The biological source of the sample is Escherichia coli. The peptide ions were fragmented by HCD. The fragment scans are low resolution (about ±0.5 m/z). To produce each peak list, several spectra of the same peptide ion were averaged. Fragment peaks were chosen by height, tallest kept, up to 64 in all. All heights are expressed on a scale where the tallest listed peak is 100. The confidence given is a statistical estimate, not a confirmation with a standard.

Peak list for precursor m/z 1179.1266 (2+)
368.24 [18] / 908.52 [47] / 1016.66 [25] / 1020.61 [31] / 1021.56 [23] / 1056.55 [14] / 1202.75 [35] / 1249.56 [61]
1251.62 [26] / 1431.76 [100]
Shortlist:
1. GPVAAASAEATPATAAPVAKPQAVPN (prob. 60%)
Ions assigned: 1020.61 [y10], 1431.76 [y15], 908.52 [b11-H2O], 368.24 [a5], 1021.56 [y10 M+1]